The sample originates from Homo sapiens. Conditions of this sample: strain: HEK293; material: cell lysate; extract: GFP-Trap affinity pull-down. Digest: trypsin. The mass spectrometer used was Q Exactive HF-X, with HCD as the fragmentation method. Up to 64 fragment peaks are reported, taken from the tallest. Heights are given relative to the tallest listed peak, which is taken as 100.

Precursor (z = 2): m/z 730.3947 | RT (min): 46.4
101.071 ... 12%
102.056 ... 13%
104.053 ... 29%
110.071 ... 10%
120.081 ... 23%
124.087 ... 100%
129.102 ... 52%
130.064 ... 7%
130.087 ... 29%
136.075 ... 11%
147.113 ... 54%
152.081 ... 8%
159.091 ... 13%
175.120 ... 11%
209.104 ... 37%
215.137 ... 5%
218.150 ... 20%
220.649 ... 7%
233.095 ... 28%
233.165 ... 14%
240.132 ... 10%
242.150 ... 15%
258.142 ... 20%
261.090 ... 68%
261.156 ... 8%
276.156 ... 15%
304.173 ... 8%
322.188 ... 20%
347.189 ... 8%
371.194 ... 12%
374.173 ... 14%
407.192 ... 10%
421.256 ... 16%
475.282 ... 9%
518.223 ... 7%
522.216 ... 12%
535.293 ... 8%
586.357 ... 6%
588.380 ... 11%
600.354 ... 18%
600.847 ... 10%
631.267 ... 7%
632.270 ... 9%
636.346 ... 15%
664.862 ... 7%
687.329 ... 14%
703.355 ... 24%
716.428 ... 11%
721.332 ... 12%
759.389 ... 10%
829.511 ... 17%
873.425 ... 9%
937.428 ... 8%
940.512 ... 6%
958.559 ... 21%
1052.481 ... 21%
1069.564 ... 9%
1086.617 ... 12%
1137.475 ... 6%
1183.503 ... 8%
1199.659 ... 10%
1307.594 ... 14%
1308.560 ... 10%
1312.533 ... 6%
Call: MELQEIQLKEAK
Confidence: possible
Alternatives: MEIQEIQLKEAK [possible]
Leucine and isoleucine cannot be told apart here.
Ions assigned under the best match: {"y(1)": 147.113, "y(2)": 218.150, "y(3)": 347.189, "y(4)": 475.282, "y(5)": 588.380, "y(6)": 716.428, "y(7)": 829.511, "y(8)": 958.559, "y(9)": 1086.617, "y(10)++": 600.354, "y(11)++": 664.862, "b(2)": 261.090, "b(3)": 374.173, "b(5)": 631.267, "y(1)-H2O": 129.102, "y(1)-NH3": 130.087, "y(9)-NH3++": 535.293, "a(2)": 233.095, "int ELQ": 371.194, "Q immonium": 101.071, "E immonium": 102.056, "M immonium": 104.053}